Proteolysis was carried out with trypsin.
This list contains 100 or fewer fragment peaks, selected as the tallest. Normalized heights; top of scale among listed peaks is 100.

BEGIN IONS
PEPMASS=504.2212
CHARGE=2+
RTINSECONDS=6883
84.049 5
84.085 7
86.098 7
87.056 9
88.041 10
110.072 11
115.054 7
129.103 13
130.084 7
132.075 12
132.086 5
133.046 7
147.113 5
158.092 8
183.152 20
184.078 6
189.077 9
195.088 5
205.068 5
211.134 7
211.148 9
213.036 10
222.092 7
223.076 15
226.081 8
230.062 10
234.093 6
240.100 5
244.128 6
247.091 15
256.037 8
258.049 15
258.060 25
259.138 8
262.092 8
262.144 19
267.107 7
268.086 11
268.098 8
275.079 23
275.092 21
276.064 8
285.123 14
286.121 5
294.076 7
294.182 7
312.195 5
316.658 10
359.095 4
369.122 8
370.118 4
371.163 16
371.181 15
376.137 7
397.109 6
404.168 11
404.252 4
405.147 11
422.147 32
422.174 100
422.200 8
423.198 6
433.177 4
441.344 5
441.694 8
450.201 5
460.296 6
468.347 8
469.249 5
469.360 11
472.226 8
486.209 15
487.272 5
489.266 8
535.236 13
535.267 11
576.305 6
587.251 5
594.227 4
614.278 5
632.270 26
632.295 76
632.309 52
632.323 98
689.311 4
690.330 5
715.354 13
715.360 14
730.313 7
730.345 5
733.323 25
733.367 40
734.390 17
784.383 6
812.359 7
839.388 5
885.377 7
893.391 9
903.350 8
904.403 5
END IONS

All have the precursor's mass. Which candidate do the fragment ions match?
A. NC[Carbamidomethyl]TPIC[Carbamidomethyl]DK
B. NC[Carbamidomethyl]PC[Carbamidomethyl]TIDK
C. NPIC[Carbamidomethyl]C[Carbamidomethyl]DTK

(A)
Matches (b and y ions) = 10 for A, 5 for B and 2 for C.

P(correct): 0.99
Peak identities:
86.098  imm L/I
87.056  a1
88.041  imm D
129.103  y1-H2O
130.084  y1-NH3
133.046  imm C(cam)
147.113  y1
244.128  y2-H2O
247.091  a2
258.049  b2-NH3
259.138  y4-H2O++
262.144  y2
275.079  b2
294.182  int(TPI-H2O)
312.195  int(TPI)
316.658  y5++
359.095  b3-NH3
371.181  int(PIC[Carbamidomethyl])
376.137  b3
404.168  y3-H2O
405.147  y3-NH3
422.174  y3
472.226  int(C[Carbamidomethyl]TPI)
486.209  int(PIC[Carbamidomethyl]D)
535.267  y4
614.278  y5-H2O
632.309  y5
715.354  y6-H2O
733.367  y6
893.391  y7